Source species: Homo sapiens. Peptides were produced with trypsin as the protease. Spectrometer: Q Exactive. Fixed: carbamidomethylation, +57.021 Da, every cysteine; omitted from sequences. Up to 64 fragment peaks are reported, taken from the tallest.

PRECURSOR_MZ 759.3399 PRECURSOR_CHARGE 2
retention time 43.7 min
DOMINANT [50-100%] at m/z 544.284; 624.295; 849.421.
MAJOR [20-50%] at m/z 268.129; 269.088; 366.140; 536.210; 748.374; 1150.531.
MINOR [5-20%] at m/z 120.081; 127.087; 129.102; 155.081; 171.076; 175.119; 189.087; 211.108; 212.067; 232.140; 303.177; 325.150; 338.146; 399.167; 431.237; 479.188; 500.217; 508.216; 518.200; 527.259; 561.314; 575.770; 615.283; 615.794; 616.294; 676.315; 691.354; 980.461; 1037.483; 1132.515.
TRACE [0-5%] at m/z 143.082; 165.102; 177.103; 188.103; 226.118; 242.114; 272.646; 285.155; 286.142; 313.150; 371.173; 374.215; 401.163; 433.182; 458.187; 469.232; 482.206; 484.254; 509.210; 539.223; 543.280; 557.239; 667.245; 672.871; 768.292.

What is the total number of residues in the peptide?
Residues: 17.

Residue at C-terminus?
Arginine (R).

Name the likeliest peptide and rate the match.
#1 GDGGPPGMTGFP(ox)GAAGR (fairly high, 90%)

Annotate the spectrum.
y6 at 544.28, y9 at 849.42, y8 at 748.37, b4-H2O at 269.09, b5-H2O at 366.14, y11 at 1037.48, y10 at 980.46, int. GP at 155.08, y3 at 303.18, int. P(ox)G at 171.08, int. GP-CO at 127.09, immonium F at 120.08, y2 at 232.14, y7 at 691.35, b3-H2O at 212.07, y1 at 175.12, y13 2+ at 616.29, y6-NH3 at 527.26, y5 at 431.24, int. P(ox)GA at 242.11, int. AA at 143.08, int. P(ox)GAA at 313.15, y4 at 374.22